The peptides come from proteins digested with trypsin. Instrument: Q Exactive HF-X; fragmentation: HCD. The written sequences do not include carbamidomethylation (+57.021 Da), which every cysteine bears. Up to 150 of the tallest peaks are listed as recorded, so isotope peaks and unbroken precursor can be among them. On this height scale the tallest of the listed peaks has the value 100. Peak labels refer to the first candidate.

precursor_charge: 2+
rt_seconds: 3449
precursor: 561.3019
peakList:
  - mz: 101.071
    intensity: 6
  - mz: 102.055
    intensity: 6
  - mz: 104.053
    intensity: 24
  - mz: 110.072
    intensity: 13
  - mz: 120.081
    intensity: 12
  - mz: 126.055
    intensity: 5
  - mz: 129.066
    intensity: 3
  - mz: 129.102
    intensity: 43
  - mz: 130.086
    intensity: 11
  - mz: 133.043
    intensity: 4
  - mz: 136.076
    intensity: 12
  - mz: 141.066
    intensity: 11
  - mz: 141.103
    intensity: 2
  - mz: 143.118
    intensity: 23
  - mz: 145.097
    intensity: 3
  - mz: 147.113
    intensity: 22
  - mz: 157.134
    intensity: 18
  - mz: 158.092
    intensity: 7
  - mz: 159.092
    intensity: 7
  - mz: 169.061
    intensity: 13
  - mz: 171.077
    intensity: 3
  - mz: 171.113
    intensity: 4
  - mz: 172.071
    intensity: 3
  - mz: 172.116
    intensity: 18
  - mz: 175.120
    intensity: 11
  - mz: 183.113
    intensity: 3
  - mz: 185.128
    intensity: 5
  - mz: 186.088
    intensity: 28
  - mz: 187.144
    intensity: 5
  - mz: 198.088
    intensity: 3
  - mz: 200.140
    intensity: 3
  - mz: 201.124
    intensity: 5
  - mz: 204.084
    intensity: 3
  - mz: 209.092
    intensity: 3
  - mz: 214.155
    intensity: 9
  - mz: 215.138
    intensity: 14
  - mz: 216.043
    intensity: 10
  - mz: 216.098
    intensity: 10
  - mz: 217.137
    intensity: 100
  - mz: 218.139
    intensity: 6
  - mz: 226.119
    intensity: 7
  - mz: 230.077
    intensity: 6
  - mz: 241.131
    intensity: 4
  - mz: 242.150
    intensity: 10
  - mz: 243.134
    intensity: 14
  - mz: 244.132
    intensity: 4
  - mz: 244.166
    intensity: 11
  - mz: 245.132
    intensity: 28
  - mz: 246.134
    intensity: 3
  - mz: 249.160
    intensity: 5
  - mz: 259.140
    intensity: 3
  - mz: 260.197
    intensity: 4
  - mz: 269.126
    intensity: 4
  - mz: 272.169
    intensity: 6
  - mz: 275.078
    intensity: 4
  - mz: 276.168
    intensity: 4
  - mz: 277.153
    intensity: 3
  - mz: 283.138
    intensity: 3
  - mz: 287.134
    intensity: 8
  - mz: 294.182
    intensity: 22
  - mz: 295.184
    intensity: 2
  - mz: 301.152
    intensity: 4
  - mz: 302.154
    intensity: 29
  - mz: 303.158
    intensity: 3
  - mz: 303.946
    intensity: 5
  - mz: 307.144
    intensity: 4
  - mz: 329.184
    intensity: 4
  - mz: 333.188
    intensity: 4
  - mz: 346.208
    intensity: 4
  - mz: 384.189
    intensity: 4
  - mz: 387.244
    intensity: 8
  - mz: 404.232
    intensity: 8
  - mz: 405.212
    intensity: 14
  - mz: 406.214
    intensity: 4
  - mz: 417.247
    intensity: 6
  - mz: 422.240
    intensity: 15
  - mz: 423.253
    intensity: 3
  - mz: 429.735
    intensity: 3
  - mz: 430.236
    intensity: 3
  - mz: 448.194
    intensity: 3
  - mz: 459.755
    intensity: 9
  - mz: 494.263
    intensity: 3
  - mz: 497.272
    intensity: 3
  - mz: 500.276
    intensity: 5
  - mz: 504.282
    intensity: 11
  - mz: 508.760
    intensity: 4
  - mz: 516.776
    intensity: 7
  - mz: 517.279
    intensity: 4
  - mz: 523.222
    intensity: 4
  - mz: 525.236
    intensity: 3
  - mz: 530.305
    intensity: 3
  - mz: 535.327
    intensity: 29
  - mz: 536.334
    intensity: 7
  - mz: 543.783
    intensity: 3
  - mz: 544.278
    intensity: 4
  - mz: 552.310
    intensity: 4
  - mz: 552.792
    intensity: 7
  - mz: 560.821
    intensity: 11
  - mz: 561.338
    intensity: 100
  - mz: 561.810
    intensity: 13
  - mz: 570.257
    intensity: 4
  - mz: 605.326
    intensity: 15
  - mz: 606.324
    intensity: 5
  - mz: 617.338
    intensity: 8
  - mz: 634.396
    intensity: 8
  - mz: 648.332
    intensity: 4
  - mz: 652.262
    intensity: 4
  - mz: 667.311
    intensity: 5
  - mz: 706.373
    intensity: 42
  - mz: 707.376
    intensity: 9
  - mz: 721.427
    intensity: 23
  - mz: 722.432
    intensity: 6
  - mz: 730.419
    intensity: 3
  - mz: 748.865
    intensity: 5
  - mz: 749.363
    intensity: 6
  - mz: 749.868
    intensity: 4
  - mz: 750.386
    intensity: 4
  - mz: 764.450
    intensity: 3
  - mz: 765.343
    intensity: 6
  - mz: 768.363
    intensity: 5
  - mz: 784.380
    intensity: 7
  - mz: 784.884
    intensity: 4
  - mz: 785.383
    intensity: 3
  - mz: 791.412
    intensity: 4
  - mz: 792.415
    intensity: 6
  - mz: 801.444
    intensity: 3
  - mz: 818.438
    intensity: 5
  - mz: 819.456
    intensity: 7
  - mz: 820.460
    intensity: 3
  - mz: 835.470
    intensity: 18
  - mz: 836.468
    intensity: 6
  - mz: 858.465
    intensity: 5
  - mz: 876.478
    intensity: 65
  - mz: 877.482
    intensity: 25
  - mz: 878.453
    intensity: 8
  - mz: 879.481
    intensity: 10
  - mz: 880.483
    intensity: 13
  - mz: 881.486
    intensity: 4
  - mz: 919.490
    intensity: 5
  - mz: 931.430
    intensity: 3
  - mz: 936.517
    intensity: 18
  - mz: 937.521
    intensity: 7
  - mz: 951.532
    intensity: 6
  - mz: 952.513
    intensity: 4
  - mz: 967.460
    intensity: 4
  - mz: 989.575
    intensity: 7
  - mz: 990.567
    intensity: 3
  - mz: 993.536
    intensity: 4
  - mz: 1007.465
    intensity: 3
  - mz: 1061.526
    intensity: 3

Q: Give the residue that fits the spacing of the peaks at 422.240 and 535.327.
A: The spacing of 113.087 matches leucine or isoleucine (L/I), whose residue mass is 113.084.

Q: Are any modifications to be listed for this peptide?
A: No reportable modification.

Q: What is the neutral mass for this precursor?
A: Neutral mass: 1120.589 Da; formula: (m/z − 1.00728) × 2.

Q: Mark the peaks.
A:
147.113: y1
294.182: y2
422.240: y3
535.327: y4
634.396: y5
721.427: y6
835.470: y7
936.517: y8
186.088: b2
287.134: b3
129.102: y1-H2O
130.086: y1-NH3
277.153: y2-NH3
404.232: y3-H2O
405.212: y3-NH3
818.438: y7-NH3
919.490: y8-NH3
459.755: y8-H2O++
516.776: y9-H2O++
169.061: b2-NH3
269.126: b3-H2O
570.257: b6-NH3
158.092: a2
259.140: a3
552.792: p-NH3++
283.138: internal NSV-H2O
301.152: internal NSV
101.071: imm(Q)
120.081: imm(F)
295.184: y2 M+1
406.214: y3-NH3 M+1
517.279: y9-H2O++ M+1
536.334: y4 M+1
722.432: y6 M+1
836.468: y7 M+1
937.521: y8 M+1

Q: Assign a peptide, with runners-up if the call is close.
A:
1) ANTNSVIQFK, 99%

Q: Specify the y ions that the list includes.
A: y1, y2, y3, y4, y5, y6, y7 and y8.